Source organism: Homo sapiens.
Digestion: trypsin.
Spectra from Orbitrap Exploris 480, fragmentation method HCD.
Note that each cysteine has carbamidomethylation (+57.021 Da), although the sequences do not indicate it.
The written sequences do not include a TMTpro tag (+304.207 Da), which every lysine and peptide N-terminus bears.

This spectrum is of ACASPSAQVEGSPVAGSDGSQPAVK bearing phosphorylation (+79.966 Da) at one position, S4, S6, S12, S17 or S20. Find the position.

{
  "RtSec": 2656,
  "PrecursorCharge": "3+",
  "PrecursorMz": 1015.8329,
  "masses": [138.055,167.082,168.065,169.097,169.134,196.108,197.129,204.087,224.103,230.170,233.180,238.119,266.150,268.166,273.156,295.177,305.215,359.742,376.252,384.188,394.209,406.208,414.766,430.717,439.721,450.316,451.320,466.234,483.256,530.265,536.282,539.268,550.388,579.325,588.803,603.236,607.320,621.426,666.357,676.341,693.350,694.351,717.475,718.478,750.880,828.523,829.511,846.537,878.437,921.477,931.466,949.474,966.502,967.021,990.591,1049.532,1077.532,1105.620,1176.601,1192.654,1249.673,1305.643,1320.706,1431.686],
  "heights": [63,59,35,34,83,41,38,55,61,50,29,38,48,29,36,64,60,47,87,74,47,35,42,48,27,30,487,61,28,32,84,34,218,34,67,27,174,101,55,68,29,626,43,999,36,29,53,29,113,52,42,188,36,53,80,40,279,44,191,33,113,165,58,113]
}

Modification at S12 explains y9 at 1192.654, y10 at 1249.673 and y11 at 1320.706; modification at S17 does not. Checked against b7 at 949.474, b8 at 1077.532 and b9 at 1176.601: S12 fits, no fit for S6. Compatible with b4 at 694.351, b8 at 1077.532 and b9 at 1176.601: S12. Not compatible: S4. The modification is on S12: ACASPSAQVEGS(ph)PVAGSDGSQPAVK.

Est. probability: 99%
Ion assignments:
169.097  int PA
169.134  int PV-CO
197.129  int PV
268.166  int PVA
305.215  whole tag
359.742  y4²⁺
376.252  b1
384.188  int PSAQ
451.320  y1
483.256  int PSAQV
536.282  b2
550.388  y2
579.325  a3
607.320  b3
621.426  y3
666.357  a4
676.341  b4-H2O
694.351  b4
718.478  y4
829.511  y5-NH3
846.537  y5
878.437  b6
921.477  a7
931.466  b7-H2O
949.474  b7
990.591  y7
1049.532  a8
1077.532  b8
1105.620  y8
1176.601  b9
1192.654  y9
1249.673  y10
1305.643  b10
1320.706  y11
1431.686  b12-H3PO4